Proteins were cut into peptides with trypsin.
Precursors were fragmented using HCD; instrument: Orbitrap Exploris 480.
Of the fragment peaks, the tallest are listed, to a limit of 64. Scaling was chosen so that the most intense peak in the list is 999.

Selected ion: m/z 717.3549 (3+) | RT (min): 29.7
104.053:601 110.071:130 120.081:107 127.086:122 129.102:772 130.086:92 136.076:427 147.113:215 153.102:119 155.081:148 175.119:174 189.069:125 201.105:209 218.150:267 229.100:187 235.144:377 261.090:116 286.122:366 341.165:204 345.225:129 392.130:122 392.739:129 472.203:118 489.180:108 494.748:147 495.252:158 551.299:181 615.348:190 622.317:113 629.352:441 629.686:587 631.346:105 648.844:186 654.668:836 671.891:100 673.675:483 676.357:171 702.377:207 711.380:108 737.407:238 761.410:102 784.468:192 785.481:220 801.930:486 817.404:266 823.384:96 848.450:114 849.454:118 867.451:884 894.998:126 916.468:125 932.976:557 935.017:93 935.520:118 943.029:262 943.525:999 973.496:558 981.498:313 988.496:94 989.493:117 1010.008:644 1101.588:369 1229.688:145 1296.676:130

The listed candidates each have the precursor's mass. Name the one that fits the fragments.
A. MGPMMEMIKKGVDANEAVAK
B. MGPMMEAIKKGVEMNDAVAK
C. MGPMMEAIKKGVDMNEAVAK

Best fit: A
b and y ions that find a matching peak: 20 for A, 10 for B and 11 for C.

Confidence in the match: 0.99
Interpreted peaks:
147.113 y1
218.150 y2
631.346 y6
702.377 y7
817.404 y8
916.468 y9
973.496 y10
1101.588 y11
551.299 y11 2+
1229.688 y12
615.348 y12 2+
671.891 y13 2+
737.407 y14 2+
801.930 y15 2+
867.451 y16 2+
932.976 y17 2+
622.317 y17 3+
981.498 y18 2+
654.668 y18 3+
1010.008 y19 2+
673.675 y19 3+
189.069 b2
286.122 b3
129.102 y1-H2O
130.086 y1-NH3
127.086 int(GP-CO)
155.081 int(GP)
201.105 int(PM-CO)
229.100 int(PM)
261.090 int(ME)
392.130 int(MME)
489.180 int(PMME)
104.053 M immonium